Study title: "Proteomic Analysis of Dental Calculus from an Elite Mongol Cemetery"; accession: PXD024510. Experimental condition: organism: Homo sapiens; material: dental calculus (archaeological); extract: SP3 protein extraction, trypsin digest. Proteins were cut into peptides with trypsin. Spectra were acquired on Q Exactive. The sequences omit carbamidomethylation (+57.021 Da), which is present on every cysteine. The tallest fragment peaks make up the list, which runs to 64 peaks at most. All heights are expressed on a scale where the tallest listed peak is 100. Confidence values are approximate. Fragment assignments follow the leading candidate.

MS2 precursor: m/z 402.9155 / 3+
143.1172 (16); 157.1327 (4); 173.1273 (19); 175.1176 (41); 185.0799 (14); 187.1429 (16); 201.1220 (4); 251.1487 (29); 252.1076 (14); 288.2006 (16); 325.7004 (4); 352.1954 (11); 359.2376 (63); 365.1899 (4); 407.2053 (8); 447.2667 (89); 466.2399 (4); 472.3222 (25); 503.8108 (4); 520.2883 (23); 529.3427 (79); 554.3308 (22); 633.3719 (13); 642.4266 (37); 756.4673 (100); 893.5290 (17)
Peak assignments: 175.12 = y1 +R | 288.20 = y2 +L | 359.24 = y3 +A | 472.32 = y4 +L | 529.34 = y5 +G | 642.43 = y6 +L | 756.47 = y7 +N | 893.53 = y8 +H | 447.27 = y8^2+ | 503.81 = y9^2+ +L | 554.33 = y10^2+ +T | 201.12 = b2 +VT | 173.13 = a2 | 251.15 = LH internal | 252.11 = HN internal | 352.20 = TLH internal | 365.19 = LHN internal | 466.24 = TLHN internal
Interpretation: VTLHNLGLALR
Probability correct: 0.99
Molecular formula: C54H95N17O14 | Precursor mass error: +0.2 ppm | Explained intensity: 85% | Backbone bonds with an ion: 10 of 10 | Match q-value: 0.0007 | Neutral mass: 1205.725 Da